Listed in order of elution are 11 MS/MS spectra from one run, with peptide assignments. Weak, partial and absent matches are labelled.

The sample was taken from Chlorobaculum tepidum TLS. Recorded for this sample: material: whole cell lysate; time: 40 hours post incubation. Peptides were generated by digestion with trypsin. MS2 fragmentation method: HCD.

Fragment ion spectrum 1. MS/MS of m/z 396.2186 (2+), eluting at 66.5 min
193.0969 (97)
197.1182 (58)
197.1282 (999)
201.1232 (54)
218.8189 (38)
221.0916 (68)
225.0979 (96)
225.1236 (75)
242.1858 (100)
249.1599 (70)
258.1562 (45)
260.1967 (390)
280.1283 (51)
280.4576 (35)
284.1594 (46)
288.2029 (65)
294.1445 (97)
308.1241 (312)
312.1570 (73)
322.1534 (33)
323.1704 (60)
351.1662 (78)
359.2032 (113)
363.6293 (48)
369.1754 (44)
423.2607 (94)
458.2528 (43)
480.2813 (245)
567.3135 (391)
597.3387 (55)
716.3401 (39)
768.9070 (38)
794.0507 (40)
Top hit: (pyro)-EISGYLK [65%] / something else [35%]
Assignments:
m/z 260.1967: y2+
m/z 423.2607: y3+
m/z 480.2813: y4+
m/z 567.3135: y5+
m/z 284.1594: y5++
m/z 225.1236: b2+
m/z 312.1570: b3+
m/z 369.1754: b4+
m/z 242.1858: y2-H2O+
m/z 294.1445: b3-H2O+
m/z 351.1662: b4-H2O+
m/z 197.1282: a2+
m/z 193.0969: internal GY-CO
m/z 201.1232: internal IS
m/z 221.0916: internal GY
m/z 308.1241: internal SGY

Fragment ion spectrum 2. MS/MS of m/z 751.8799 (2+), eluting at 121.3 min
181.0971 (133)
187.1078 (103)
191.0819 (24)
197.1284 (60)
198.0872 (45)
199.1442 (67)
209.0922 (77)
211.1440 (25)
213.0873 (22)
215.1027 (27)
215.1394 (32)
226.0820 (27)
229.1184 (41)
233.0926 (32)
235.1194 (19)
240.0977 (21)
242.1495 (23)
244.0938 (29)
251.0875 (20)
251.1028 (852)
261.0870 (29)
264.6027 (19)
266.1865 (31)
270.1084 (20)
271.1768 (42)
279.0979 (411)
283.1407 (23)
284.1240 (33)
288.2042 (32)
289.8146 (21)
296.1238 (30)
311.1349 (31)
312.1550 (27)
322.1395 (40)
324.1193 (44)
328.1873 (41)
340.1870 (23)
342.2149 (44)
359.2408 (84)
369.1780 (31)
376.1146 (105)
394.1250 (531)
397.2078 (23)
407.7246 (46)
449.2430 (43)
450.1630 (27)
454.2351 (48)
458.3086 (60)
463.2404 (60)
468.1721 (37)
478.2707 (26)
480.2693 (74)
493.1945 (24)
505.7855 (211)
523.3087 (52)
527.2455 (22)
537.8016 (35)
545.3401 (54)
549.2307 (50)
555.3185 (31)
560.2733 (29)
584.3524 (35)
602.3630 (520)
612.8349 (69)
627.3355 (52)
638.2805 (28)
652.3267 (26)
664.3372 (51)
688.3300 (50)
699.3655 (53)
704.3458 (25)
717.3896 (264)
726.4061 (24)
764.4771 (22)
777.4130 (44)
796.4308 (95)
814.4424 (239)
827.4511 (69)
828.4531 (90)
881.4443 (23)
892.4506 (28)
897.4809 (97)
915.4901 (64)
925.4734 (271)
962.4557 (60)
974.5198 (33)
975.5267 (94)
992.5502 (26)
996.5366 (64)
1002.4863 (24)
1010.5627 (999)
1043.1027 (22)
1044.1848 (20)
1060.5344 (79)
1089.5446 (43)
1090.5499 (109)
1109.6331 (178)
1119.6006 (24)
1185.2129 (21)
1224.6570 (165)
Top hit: DYDVLT(-h2o)PDGSVALR [85%] / something else [15%]
Modifications: dehydration on T6; Chemical formula: C66H103N17O23; Theoretical neutral mass: 1501.7413 Da
Assignments:
m/z 288.2042: y2+
m/z 359.2408: y3+
m/z 458.3086: y4+
m/z 545.3401: y5+
m/z 602.3630: y6+
m/z 717.3896: y7+
m/z 814.4424: y8+
m/z 407.7246: y8++
m/z 897.4809: y9+
m/z 449.2430: y9++
m/z 1010.5627: y10+
m/z 505.7855: y10++
m/z 1109.6331: y11+
m/z 555.3185: y11++
m/z 1224.6570: y12+
m/z 612.8349: y12++
m/z 279.0979: b2+
m/z 394.1250: b3+
m/z 493.1945: b4+
m/z 271.1768: y2-NH3+
m/z 342.2149: y3-NH3+
m/z 584.3524: y6-H2O+
m/z 796.4308: y8-H2O+
m/z 992.5502: y10-H2O+
m/z 261.0870: b2-H2O+
m/z 376.1146: b3-H2O+
m/z 251.1028: a2+
m/z 181.0971: internal T(-h2o)P
m/z 187.1078: internal SV
m/z 197.1284: internal LT(-h2o)
m/z 213.0873: internal PD
m/z 215.1027: internal DV
m/z 270.1084: internal PDG
m/z 296.1238: internal T(-h2o)PD
m/z 328.1873: internal DVL
m/z 527.2455: internal PDGSVA

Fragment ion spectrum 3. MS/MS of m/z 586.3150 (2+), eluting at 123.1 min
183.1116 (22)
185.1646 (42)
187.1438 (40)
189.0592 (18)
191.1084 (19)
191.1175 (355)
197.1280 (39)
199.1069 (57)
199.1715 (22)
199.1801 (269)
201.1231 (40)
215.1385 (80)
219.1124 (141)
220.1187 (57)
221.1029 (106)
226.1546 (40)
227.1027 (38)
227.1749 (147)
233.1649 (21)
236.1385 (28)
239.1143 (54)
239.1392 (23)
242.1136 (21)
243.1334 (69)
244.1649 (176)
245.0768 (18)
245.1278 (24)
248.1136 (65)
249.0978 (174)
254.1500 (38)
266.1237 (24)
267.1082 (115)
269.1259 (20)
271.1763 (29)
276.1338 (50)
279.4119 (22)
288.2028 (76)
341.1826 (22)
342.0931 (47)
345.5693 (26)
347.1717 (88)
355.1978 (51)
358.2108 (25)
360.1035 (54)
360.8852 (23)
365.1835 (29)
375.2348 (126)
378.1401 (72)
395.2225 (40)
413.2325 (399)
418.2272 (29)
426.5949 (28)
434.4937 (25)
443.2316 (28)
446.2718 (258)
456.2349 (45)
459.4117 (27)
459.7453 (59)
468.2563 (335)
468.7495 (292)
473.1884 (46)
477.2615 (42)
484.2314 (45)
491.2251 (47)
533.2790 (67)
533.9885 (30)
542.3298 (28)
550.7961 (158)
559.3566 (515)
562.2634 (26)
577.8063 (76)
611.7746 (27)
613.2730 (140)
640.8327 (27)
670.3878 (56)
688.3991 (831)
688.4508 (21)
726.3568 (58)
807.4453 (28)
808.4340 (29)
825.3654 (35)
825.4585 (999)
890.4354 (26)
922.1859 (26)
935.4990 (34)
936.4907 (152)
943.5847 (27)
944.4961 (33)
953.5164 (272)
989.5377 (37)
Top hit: AFQHELASIR [99%]
Modifications: none; Chemical formula: C52H82N16O15; Theoretical neutral mass: 1170.6146 Da
Assignments:
m/z 288.2028: y2+
m/z 375.2348: y3+
m/z 446.2718: y4+
m/z 559.3566: y5+
m/z 688.3991: y6+
m/z 825.4585: y7+
m/z 413.2325: y7++
m/z 953.5164: y8+
m/z 477.2615: y8++
m/z 550.7961: y9++
m/z 219.1124: b2+
m/z 347.1717: b3+
m/z 484.2314: b4+
m/z 613.2730: b5+
m/z 726.3568: b6+
m/z 271.1763: y2-NH3+
m/z 358.2108: y3-NH3+
m/z 542.3298: y5-NH3+
m/z 670.3878: y6-H2O+
m/z 807.4453: y7-H2O+
m/z 808.4340: y7-NH3+
m/z 935.4990: y8-H2O+
m/z 936.4907: y8-NH3+
m/z 468.2563: y8-H2O++
m/z 468.7495: y8-NH3++
m/z 191.1175: a2+
m/z 456.2349: a4+
m/z 577.8063: prec-NH3++
m/z 183.1116: internal SI-H2O
m/z 201.1231: internal SI
m/z 215.1385: internal EL-CO
m/z 239.1143: internal HE-CO
m/z 243.1334: internal EL
m/z 249.0978: internal HE-H2O
m/z 266.1237: internal QH
m/z 267.1082: internal HE
m/z 276.1338: internal FQ

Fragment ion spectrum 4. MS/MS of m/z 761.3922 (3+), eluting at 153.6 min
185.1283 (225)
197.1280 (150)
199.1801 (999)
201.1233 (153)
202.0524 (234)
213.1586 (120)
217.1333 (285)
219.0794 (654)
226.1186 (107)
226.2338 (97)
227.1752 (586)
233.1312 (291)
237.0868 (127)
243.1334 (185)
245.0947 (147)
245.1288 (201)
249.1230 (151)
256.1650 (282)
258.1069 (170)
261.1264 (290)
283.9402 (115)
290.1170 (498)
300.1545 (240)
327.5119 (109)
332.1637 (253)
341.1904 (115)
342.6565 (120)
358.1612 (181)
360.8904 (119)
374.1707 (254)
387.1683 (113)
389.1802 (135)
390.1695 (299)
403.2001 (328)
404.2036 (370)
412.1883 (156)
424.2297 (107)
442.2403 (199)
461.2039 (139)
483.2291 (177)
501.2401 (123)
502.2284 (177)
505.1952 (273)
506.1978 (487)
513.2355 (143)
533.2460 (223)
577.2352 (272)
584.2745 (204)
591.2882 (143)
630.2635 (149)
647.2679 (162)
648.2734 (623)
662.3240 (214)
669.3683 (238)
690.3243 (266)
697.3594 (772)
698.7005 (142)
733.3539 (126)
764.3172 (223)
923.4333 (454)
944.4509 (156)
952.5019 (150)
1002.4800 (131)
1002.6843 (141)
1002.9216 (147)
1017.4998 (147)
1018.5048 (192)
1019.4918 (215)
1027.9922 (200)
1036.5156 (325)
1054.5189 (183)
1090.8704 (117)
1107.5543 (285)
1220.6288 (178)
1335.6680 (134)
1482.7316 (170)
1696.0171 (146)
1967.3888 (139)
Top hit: LIAPFEQFDIALSEQHHTGK via the M+1 peak [90%]
Modifications: none; Chemical formula: C104H157N27O31; Theoretical neutral mass: 2280.1539 Da
Assignments:
m/z 442.2403: y4+
m/z 923.4333: y8+
m/z 1036.5156: y9+
m/z 1107.5543: y10+
m/z 1220.6288: y11+
m/z 1335.6680: y12+
m/z 1482.7316: y13+
m/z 1027.9922: y18++
m/z 227.1752: b2+
m/z 424.2297: y4-H2O+
m/z 690.3243: y6-NH3+
m/z 1018.5048: y9-H2O+
m/z 1019.4918: y9-NH3+
m/z 733.3539: y13-NH3++
m/z 199.1801: a2+
m/z 300.1545: internal DIA
m/z 374.1707: internal PFE
m/z 502.2284: internal PFEQ

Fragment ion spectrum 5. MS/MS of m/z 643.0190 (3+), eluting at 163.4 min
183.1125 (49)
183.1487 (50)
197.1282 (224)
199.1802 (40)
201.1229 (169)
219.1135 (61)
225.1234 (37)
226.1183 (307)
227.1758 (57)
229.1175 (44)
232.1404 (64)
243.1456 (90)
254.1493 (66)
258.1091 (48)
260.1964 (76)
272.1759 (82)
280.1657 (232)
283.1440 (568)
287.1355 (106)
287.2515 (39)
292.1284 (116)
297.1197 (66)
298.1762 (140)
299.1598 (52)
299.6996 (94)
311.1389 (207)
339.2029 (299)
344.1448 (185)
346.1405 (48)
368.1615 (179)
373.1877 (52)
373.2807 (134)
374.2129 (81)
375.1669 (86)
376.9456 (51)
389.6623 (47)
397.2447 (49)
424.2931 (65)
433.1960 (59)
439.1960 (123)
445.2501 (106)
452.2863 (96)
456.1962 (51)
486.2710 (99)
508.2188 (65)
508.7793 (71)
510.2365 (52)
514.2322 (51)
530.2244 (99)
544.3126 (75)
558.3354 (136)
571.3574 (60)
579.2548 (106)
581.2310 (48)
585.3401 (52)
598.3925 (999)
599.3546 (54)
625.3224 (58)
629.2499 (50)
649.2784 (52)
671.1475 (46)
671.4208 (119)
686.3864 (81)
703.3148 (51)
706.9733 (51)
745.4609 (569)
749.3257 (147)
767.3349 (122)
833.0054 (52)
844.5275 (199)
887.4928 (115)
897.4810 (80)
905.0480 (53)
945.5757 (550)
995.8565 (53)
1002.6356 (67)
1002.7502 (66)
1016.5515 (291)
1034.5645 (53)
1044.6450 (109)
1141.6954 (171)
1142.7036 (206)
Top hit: FYGAASSTPVTVFPQLLK via the M+1 peak [99%]
Modifications: none; Chemical formula: C92H140N20O25; Theoretical neutral mass: 1925.0299 Da
Assignments:
m/z 260.1964: y2+
m/z 373.2807: y3+
m/z 598.3925: y5+
m/z 299.6996: y5++
m/z 745.4609: y6+
m/z 844.5275: y7+
m/z 945.5757: y8+
m/z 1044.6450: y9+
m/z 1141.6954: y10+
m/z 571.3574: y10++
m/z 311.1389: b2+
m/z 368.1615: b3+
m/z 439.1960: b4+
m/z 510.2365: b5+
m/z 579.2548: b6-H2O+
m/z 767.3349: b8-H2O+
m/z 283.1440: a2+
m/z 183.1125: internal VT-H2O
m/z 197.1282: internal PV
m/z 199.1802: internal LL-CO
m/z 201.1229: internal VT
m/z 226.1183: internal PQ
m/z 227.1758: internal LL
m/z 280.1657: internal TPV-H2O
m/z 287.1355: internal GAAS
m/z 292.1284: internal YGA
m/z 298.1762: internal TPV
m/z 339.2029: internal PQL
m/z 373.1877: internal FPQ
m/z 397.2447: internal PVTV
m/z 452.2863: internal PQLL
m/z 486.2710: internal FPQL
m/z 544.3126: internal PVTVF
m/z 1142.7036: y10+ 13C

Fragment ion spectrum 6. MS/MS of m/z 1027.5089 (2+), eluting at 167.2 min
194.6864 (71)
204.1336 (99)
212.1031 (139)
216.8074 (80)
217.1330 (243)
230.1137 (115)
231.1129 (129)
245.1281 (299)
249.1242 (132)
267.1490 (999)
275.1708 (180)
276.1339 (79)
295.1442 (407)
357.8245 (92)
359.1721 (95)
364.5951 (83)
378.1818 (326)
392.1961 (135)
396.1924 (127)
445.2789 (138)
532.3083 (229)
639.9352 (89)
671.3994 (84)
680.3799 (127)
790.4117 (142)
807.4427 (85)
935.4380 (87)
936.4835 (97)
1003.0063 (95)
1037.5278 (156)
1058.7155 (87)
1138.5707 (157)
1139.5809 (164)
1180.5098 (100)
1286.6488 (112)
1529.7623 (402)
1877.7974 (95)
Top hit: FFTQPFFTTEQFSGLAGK via the M+1 peak [99%]
Modifications: none; Chemical formula: C99H137N21O27; Theoretical neutral mass: 2051.9993 Da
Assignments:
m/z 204.1336: y2+
m/z 275.1708: y3+
m/z 445.2789: y5+
m/z 532.3083: y6+
m/z 807.4427: y8+
m/z 936.4835: y9+
m/z 1037.5278: y10+
m/z 1138.5707: y11+
m/z 1529.7623: y14+
m/z 295.1442: b2+
m/z 396.1924: b3+
m/z 790.4117: y8-NH3+
m/z 378.1818: b3-H2O+
m/z 267.1490: a2+
m/z 212.1031: internal TQ-H2O
m/z 217.1330: internal PF-CO
m/z 230.1137: internal TQ
m/z 231.1129: internal FT-H2O
m/z 245.1281: internal PF
m/z 249.1242: internal FT
m/z 276.1339: internal QF
m/z 392.1961: internal PFF
m/z 1139.5809: y11+ 13C

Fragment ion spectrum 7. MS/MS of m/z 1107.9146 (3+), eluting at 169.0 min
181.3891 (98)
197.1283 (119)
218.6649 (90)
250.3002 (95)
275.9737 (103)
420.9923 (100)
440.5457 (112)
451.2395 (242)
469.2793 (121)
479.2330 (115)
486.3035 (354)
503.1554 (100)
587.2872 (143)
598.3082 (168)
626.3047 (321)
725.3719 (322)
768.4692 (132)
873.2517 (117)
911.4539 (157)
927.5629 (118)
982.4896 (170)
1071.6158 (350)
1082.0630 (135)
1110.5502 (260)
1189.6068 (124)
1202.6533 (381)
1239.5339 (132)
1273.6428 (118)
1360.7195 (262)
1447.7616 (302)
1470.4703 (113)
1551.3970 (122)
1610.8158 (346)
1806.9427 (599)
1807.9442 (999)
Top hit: LNNHFVWAQYKIPVYSSAMGSVTLQPTLR via the M+1 peak [99%]
Modifications: none; Chemical formula: C153H234N40O41S; Theoretical neutral mass: 3319.7176 Da
Assignments:
m/z 486.3035: y4+
m/z 927.5629: y8+
m/z 1071.6158: y10+
m/z 1202.6533: y11+
m/z 1360.7195: y13+
m/z 1447.7616: y14+
m/z 1610.8158: y15+
m/z 1806.9427: y17+
m/z 479.2330: b4+
m/z 626.3047: b5+
m/z 725.3719: b6+
m/z 911.4539: b7+
m/z 982.4896: b8+
m/z 1110.5502: b9+
m/z 469.2793: y4-NH3+
m/z 451.2395: a4+
m/z 598.3082: a5+
m/z 197.1283: internal PV
m/z 1807.9442: y17+ 13C

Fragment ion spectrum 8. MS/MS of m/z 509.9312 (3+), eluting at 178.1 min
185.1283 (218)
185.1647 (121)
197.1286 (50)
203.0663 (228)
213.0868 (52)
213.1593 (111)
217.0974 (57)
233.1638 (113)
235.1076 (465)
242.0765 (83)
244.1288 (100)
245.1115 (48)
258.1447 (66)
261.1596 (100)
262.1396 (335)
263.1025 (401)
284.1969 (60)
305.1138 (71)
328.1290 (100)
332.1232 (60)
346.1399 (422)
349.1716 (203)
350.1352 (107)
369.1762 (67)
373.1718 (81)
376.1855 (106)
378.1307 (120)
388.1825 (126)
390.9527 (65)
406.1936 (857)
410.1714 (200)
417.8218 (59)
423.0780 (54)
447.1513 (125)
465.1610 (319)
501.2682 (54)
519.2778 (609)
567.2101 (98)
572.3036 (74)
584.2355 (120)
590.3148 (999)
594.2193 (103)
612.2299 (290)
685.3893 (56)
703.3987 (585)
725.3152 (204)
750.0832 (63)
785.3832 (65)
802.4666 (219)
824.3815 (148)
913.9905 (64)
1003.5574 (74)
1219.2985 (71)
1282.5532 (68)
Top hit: SDFDFLVIALGSDK via the M+1 peak [99%]
Modifications: none; Chemical formula: C70H107N15O23; Theoretical neutral mass: 1525.7664 Da
Assignments:
m/z 262.1396: y2+
m/z 349.1716: y3+
m/z 406.1936: y4+
m/z 519.2778: y5+
m/z 590.3148: y6+
m/z 703.3987: y7+
m/z 802.4666: y8+
m/z 203.0663: b2+
m/z 350.1352: b3+
m/z 465.1610: b4+
m/z 612.2299: b5+
m/z 725.3152: b6+
m/z 824.3815: b7+
m/z 244.1288: y2-H2O+
m/z 245.1115: y2-NH3+
m/z 388.1825: y4-H2O+
m/z 501.2682: y5-H2O+
m/z 572.3036: y6-H2O+
m/z 685.3893: y7-H2O+
m/z 332.1232: b3-H2O+
m/z 447.1513: b4-H2O+
m/z 594.2193: b5-H2O+
m/z 584.2355: a5+
m/z 185.1283: internal IA
m/z 185.1647: internal LV-CO
m/z 213.1593: internal LV
m/z 233.1638: internal FL-CO
m/z 235.1076: internal DF-CO
m/z 258.1447: internal LGS
m/z 261.1596: internal FL
m/z 263.1025: internal DF
m/z 284.1969: internal VIA
m/z 373.1718: internal LGSD
m/z 376.1855: internal DFL
m/z 378.1307: internal DFD
m/z 410.1714: internal FDF

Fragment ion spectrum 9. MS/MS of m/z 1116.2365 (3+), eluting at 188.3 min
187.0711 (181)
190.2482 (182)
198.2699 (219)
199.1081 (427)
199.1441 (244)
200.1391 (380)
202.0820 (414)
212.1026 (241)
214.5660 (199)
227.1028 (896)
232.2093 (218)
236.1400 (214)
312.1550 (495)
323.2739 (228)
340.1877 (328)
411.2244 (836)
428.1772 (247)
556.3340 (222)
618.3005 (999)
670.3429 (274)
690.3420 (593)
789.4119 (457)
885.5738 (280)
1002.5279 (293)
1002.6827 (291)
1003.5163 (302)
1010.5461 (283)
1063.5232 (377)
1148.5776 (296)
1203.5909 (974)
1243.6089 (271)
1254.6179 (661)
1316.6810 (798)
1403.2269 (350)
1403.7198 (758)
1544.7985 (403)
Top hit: SNPEIAIIPVADRYFDSVVWLNIDGEAWR via the M+1 peak [90%]
Modifications: none; Chemical formula: C154H229N39O45; Theoretical neutral mass: 3344.6830 Da
Assignments:
m/z 618.3005: y5+
m/z 1544.7985: y13+
m/z 1063.5232: y17++
m/z 1254.6179: y21++
m/z 1403.2269: y24++
m/z 202.0820: b2+
m/z 428.1772: b4+
m/z 340.1877: internal PEI
m/z 411.2244: internal PEIA
m/z 1403.7198: y24++ 13C

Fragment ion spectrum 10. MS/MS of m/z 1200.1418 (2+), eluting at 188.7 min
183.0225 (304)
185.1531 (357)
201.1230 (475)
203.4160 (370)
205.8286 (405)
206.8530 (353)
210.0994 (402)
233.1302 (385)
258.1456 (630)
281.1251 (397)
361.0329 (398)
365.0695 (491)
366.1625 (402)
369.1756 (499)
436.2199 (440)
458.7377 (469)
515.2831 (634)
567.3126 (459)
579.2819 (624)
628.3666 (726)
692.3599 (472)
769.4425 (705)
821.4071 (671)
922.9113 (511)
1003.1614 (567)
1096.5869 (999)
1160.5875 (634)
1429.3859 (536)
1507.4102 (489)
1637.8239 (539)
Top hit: EVVSGLIALIENPEIEIGDLM(ox)K via the M+1 peak [60%] / something else [40%]
Assignments:
m/z 579.2819: y5+
m/z 692.3599: y6+
m/z 821.4071: y7+
m/z 1160.5875: y10+
m/z 769.4425: b8+
m/z 515.2831: y5-CH4SO+
m/z 628.3666: y6-CH4SO+
m/z 1096.5869: y10-CH4SO+
m/z 567.3126: b6-H2O+
m/z 201.1230: a2+
m/z 258.1456: internal SGL

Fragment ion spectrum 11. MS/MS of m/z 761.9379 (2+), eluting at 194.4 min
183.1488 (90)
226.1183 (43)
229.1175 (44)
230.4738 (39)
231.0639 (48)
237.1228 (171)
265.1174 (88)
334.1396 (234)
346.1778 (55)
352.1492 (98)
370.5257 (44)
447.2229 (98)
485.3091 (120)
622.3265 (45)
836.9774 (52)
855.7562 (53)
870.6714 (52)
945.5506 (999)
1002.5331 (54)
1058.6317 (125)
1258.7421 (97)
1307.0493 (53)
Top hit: TYSLLPIIQAFTR [90%]
Modifications: none; Chemical formula: C72H115N17O19; Theoretical neutral mass: 1521.8555 Da
Assignments:
m/z 622.3265: y5+
m/z 945.5506: y8+
m/z 1058.6317: y9+
m/z 1258.7421: y11+
m/z 265.1174: b2+
m/z 352.1492: b3+
m/z 334.1396: b3-H2O+
m/z 447.2229: b4-H2O+
m/z 237.1228: a2+